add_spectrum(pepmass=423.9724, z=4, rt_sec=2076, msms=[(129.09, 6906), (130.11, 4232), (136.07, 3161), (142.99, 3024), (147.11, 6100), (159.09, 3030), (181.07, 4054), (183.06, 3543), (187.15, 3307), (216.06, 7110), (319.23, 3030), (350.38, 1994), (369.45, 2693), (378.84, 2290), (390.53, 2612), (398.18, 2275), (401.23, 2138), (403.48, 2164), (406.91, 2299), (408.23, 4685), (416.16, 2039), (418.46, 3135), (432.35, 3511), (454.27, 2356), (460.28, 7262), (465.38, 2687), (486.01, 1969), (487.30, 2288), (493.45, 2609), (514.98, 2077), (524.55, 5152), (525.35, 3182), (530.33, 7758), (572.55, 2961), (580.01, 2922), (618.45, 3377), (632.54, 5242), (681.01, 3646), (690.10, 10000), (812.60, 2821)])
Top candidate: SQVDSQHVGHSVLTAK, 99%
Elemental formula: C71H117N23O25
Calculated monoisotopic mass: 1691.8591 Da
Intensity explained: 35%
Bonds covered: 9 of 15
From protein: Apolipoprotein B-100 (APOB, P04114)
Location: 2990-3005
Protein's organism: Homo sapiens
Cleavage: one end was not made by the enzyme
Residues whose order the peaks leave open: S1-Q2, S5-Q6, H7-V8, G9-H10, S11-V12, T14-A15
Labelled peaks:
y_13^2+ 690.10
b_2 216.06
y_1 147.11
y_12^2+ 632.54
y_4 432.35
y_6 618.45
y_3 319.23
y_11-H2O^2+ 580.01
y_8 812.60
y_14^3+ 493.45
y_8^2+ 406.91
y_10^3+ 350.38

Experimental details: Material from Homo sapiens was analysed. Experimental condition: material: neuron-derived exosomes from blood plasma; clinical group: Parkinson disease; extract: L1CAM immunocapture, S-trap tryptic digest. The digestion used trypsin. MS instrument: Orbitrap Fusion | fragmentation: HCD. Fragment masses are of low resolution, good to about 0.5 m/z.